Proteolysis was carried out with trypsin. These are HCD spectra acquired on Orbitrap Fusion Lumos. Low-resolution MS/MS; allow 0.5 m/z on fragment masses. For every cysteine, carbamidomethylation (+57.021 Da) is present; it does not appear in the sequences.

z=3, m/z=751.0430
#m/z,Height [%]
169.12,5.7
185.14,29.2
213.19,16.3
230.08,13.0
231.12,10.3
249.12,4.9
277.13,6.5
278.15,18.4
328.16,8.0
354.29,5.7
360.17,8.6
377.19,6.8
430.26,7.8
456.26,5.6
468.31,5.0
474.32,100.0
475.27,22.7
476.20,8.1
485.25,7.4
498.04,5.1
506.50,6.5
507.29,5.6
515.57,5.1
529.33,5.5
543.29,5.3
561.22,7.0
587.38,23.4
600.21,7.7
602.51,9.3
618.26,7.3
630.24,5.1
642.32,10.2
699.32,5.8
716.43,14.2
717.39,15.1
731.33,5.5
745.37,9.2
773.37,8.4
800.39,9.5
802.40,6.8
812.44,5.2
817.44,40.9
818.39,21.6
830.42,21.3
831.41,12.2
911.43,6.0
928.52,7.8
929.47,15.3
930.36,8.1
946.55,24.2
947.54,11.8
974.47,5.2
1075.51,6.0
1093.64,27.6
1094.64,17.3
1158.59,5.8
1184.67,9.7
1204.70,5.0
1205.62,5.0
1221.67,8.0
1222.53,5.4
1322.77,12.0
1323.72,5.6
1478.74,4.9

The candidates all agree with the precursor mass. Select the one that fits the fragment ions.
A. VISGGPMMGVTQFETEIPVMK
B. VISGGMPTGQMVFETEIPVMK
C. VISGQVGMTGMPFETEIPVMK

VISGGPMMGVTQFETEIPVMK, candidate A.

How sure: 99%
Peak labels: 278.15 y2 | 377.19 y3 | 474.32 y4 | 587.38 y5 | 716.43 y6 | 817.44 y7 | 946.55 y8 | 1093.64 y9 | 1221.67 y10 | 1322.77 y11 | 1478.74 y13 | 213.19 b2 | 642.32 b7 | 773.37 b8 | 830.42 b9 | 1158.59 b12 | 360.17 y3-NH3 | 699.32 y6-NH3 | 800.39 y7-NH3 | 928.52 y8-H2O | 1075.51 y9-H2O | 1204.70 y10-NH3 | 602.51 y10-H2O²⁺ | 812.44 b9-H2O | 911.43 b10-H2O | 185.14 a2 | 802.40 a9 | 929.47 b10 or y8-NH3 | 475.27 y4 isotope | 818.39 y7 isotope | 831.41 b9 isotope | 947.54 y8 isotope | 1094.64 y9 isotope | 1222.53 y10 isotope | 1323.72 y11 isotope